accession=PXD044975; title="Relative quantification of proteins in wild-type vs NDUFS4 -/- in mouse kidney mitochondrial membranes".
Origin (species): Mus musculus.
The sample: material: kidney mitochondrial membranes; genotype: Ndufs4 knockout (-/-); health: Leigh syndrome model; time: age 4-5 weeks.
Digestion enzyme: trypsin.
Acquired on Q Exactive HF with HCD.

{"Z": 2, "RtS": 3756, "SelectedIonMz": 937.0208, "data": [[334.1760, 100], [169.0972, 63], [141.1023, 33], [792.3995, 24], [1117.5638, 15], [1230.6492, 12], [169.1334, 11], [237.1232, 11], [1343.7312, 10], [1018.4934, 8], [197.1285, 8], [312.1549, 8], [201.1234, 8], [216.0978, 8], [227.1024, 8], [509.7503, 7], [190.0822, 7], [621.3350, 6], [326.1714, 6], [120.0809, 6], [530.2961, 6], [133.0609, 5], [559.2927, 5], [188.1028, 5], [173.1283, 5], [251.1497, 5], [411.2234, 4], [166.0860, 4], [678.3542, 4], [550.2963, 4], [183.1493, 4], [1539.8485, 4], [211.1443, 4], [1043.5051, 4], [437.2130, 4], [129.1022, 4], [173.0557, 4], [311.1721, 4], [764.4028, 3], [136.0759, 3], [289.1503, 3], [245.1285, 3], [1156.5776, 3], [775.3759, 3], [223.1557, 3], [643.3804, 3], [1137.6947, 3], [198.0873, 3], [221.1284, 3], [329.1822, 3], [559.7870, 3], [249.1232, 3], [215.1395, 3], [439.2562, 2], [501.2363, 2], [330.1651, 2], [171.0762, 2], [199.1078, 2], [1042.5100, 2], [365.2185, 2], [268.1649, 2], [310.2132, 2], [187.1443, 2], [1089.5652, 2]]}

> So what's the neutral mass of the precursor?
Take the m/z, subtract 1.00728, multiply what remains by 2, and you get 1872.027 Da.

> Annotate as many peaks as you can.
{"166.0860": "y1", "237.1232": "y2", "334.1760": "y3", "530.2961": "y5", "643.3804": "y6", "251.1497": "b2", "437.2130": "b4", "550.2963": "b5", "621.3350": "b6", "678.3542": "b7", "792.3995": "b8", "1018.4934": "b10", "509.7503": "b10++", "1117.5638": "b11", "1230.6492": "b12", "1343.7312": "b13", "1539.8485": "b15", "775.3759": "b8-NH3", "501.2363": "b10-NH3++", "223.1557": "a2", "764.4028": "a8", "1089.5652": "a11", "141.1023": "int(PA-CO)", "169.0972": "int(PA)", "169.1334": "int(PV-CO)", "183.1493": "int(LP-CO)", "197.1285": "int(PV)", "199.1078": "int(PE-CO)", "211.1443": "int(LP)", "227.1024": "int(PE)", "268.1649": "int(VPA)", "310.2132": "int(LPV)", "326.1714": "int(PEV)", "365.2185": "int(PVPA)", "439.2562": "int(PEVI)", "120.0809": "immonium F"}

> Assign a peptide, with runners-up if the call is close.
HIADLAGNPEVILPVPAF [0.90]

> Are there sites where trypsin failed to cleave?
No site was missed.